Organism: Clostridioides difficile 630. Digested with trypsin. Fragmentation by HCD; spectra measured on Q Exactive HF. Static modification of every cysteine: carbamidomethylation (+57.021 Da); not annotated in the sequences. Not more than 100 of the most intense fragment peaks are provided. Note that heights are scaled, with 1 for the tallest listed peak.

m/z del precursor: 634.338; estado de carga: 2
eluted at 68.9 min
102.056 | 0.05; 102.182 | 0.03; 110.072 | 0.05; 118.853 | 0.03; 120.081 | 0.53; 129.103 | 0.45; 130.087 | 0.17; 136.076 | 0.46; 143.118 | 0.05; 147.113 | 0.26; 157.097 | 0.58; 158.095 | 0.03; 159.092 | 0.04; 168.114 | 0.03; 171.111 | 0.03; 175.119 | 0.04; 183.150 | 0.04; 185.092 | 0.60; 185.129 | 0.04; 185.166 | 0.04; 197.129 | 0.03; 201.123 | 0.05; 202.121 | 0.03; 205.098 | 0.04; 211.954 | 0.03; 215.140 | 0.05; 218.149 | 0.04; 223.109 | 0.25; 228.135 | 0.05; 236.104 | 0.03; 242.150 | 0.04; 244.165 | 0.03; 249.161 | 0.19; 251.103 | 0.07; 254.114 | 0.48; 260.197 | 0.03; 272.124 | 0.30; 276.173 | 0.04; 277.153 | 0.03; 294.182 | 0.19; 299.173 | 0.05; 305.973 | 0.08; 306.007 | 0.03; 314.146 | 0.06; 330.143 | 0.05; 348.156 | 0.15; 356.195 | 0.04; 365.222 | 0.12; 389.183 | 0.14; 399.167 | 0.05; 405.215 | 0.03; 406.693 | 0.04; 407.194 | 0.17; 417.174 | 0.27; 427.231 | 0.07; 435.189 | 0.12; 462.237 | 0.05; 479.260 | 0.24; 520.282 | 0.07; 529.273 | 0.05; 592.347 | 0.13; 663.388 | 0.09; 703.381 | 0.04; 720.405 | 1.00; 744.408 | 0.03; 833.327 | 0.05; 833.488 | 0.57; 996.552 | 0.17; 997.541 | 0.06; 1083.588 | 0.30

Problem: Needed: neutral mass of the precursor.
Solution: The expression (m/z − 1.00728) × 2 evaluates to 1266.661 Da.

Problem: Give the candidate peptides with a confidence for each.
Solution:
- SPSYIGAINAFK | 99%

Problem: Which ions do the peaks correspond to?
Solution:
147.11	y1
294.18	y2
365.22	y3
479.26	y4
592.35	y5
663.39	y6
720.41	y7
833.49	y8
996.55	y9
1083.59	y10
185.09	b2
272.12	b3
435.19	b4
129.10	y1-H2O
130.09	y1-NH3
276.17	y2-H2O
277.15	y2-NH3
462.24	y4-NH3
703.38	y7-NH3
254.11	b3-H2O
417.17	b4-H2O
157.10	a2
407.19	a4
185.13	internal-AI
223.11	internal-SY-CO
228.14	internal-IN
242.15	internal-IGA
251.10	internal-SY
299.17	internal-AIN
330.14	internal-PSY-H2O
348.16	internal-PSY
356.20	internal-GAIN
405.22	internal-YIGA
120.08	imm. F
136.08	imm. Y

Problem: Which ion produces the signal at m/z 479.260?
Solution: m/z 479.260, ion y4, the last 4 residues (NAFK), charge 1+.

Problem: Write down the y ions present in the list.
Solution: y1, y2, y3, y4, y5, y6, y7, y8, y9 and y10.

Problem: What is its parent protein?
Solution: Aminotransferase (CD630_36640, Q181R8), residues 123 to 134.